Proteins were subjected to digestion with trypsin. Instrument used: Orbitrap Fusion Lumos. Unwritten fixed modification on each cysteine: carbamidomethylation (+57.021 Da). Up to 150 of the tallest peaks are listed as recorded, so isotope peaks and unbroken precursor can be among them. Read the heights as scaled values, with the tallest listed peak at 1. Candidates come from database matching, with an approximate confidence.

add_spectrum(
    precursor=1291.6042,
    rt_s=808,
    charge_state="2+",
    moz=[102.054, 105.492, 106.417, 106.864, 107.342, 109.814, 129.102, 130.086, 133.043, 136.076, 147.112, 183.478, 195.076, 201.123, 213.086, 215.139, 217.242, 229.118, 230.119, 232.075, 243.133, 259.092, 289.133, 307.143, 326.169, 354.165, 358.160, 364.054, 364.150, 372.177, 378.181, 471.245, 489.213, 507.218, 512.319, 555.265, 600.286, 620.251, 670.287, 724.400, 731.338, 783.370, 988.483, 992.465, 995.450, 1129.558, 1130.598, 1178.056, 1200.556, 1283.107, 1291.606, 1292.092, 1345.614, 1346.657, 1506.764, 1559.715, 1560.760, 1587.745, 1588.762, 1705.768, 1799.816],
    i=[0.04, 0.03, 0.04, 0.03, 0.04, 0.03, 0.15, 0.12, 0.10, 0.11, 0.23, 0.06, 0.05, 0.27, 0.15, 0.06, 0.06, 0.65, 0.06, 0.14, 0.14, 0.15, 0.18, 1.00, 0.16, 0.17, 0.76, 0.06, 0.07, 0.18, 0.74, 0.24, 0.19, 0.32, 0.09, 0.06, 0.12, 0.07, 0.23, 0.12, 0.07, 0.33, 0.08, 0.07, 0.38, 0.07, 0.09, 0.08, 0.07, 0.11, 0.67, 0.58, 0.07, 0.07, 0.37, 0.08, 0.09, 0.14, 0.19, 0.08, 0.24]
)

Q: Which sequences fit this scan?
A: VEELEMTEDIRLEPDLYEACK
Confidence: 0.99

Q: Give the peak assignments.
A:
imm(E) 102.054
y1-18 129.102
y1-17 130.086
imm(C(cam)) 133.043
imm(Y) 136.076
y1 147.112
a2 201.123
int(PD) 213.086
int(EL-28) 215.139
b2 229.118
b2 M+1 230.119
int(AC) 232.075
int(EL) 243.133
int(EE) 259.092
y2-18 289.133
y2 307.143
int(PDL) 326.169
int(EEL-18) 354.165
b3 358.160
int(YEA) 364.150
int(EEL) 372.177
y3 378.181
b4 471.245
y4-18 489.213
y4 507.218
int(IRLE) 512.319
b5 600.286
y5 670.287
b6 731.338
y6 783.370
y8 995.450
prec-17^2 1283.107
prec^2 1291.606
b11 1345.614
y12 1506.764
b13 1587.745
b13 M+1 1588.762
b15 1799.816

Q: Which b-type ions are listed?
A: b2, b3, b4, b5, b6, b11, b13 and b15.